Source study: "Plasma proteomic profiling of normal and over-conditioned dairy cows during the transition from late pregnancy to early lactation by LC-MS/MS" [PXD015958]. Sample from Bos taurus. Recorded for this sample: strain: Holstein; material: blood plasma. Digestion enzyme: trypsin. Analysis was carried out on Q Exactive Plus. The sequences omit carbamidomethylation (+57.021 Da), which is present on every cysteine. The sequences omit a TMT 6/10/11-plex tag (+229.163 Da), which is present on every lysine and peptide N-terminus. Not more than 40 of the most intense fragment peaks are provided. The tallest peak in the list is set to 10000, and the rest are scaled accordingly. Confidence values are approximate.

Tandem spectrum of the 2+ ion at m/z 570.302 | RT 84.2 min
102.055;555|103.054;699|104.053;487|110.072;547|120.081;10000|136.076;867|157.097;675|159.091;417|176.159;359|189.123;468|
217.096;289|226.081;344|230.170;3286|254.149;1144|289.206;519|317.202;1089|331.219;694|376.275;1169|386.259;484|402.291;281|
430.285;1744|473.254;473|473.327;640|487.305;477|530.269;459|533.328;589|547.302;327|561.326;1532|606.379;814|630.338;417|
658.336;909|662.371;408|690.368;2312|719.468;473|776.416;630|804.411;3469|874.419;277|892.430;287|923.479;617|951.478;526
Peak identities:
- E immonium, 102.055
- M immonium, 104.053
- F immonium, 120.081
- y_2, 189.123
- whole tag, 230.170
- b_1, 331.219
- a_2, 402.291
- b_2, 430.285
- a_3, 533.328
- b_3, 561.326
- a_4, 662.371
- b_4, 690.368
- a_5, 776.416
- b_5, 804.411
- a_6, 923.479
- b_6, 951.478
Match: TVMENFVA, very high, 99%
Molecular formula: C48[13C]4H83N10[15N]O15S | Calculated monoisotopic mass: 1138.5895 Da | Intensity explained: 66% | Backbone bonds with an ion: 6 of 7 | Protein match: Albumin (ALB, P02769) | Residues: 569-576 | Taxon: Bos taurus | Neutral mass: 1138.589 Da | Residues the ladder does not order: V7-A8